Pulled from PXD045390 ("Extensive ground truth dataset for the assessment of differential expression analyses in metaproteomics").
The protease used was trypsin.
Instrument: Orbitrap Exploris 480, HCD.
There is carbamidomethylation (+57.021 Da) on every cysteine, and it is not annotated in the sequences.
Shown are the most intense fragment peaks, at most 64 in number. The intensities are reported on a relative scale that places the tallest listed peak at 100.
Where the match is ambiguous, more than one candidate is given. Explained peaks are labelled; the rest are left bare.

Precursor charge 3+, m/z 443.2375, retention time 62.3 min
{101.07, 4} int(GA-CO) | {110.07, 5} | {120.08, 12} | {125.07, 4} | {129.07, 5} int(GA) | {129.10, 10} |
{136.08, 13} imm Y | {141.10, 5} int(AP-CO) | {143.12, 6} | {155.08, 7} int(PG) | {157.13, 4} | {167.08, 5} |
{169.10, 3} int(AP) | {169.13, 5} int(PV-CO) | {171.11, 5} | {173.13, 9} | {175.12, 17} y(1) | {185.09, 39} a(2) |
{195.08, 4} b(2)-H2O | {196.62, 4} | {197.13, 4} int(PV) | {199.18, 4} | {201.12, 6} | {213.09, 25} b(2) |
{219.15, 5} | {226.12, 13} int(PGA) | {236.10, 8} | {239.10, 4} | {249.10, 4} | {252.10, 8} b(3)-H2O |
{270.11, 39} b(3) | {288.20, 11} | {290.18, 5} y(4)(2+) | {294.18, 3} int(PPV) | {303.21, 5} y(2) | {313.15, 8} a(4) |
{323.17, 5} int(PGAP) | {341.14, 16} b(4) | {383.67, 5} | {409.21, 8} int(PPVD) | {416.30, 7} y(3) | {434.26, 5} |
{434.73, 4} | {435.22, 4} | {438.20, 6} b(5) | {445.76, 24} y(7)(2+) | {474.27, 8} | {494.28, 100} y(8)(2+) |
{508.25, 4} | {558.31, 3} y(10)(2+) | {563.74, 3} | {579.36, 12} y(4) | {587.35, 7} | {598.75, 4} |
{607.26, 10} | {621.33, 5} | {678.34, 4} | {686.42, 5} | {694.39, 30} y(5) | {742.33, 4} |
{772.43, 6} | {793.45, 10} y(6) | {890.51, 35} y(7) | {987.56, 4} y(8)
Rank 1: DPGAPPVDYIKR [secure]
Theoretical neutral mass: 1326.6932 Da
Explained intensity: 72%
Bond coverage: 10 of 11
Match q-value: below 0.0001
Residues the ladder does not order: D1-P2